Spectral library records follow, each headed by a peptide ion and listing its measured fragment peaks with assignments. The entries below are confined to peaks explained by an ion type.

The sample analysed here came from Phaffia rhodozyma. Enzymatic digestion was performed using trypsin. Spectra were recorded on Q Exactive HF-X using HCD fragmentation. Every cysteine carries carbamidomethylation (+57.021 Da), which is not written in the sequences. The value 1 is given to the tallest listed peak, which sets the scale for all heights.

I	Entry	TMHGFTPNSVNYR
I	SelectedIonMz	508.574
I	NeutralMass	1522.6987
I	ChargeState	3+
110.071 / 0.27 immonium H,
120.081 / 0.34 immonium F,
136.076 / 0.18 immonium Y,
175.119 / 0.40 y1,
195.088 / 0.12 internal HG,
202.082 / 0.13 internal NS,
205.100 / 0.08 a2,
212.103 / 0.24 internal PN,
338.182 / 0.13 y2,
370.154 / 0.17 b3,
377.670 / 0.09 b7-H2O 2+,
416.208 / 0.08 y7-H2O 2+,
416.701 / 0.13 y7-NH3 2+,
435.199 / 0.14 y3-NH3,
443.201 / 0.07 internal HGFT,
452.225 / 1.00 y3,
546.248 / 0.08 a5,
551.293 / 0.36 y4,
574.242 / 0.17 b5,
638.325 / 0.58 y5,
657.280 / 0.27 b6-H2O,
675.292 / 0.30 b6,
734.359 / 0.12 y6-H2O,
735.343 / 0.15 y6-NH3,
752.367 / 0.44 y6,
832.395 / 0.10 y7-NH3,
849.418 / 0.09 y7
Match confidence: 0.99

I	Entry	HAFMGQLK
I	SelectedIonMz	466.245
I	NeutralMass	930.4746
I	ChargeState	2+
110.072 / 1.00 immonium H,
120.081 / 0.12 immonium F,
129.102 / 0.62 y1-H2O,
130.086 / 0.29 y1-NH3,
147.113 / 0.43 y1,
181.108 / 0.43 a2,
186.087 / 0.07 internal GQ,
209.103 / 0.66 b2,
260.197 / 0.19 y2,
279.116 / 0.06 internal FM,
317.128 / 0.08 internal MGQ,
338.161 / 0.11 b3-H2O,
356.172 / 0.11 b3,
445.276 / 0.09 y4,
457.237 / 0.10 prec-H2O 2+,
464.195 / 0.07 internal FMGQ,
487.213 / 0.09 b4,
544.234 / 0.10 b5,
576.318 / 0.13 y5,
672.292 / 0.24 b6,
723.385 / 0.32 y6,
794.424 / 0.34 y7
Match confidence: 0.99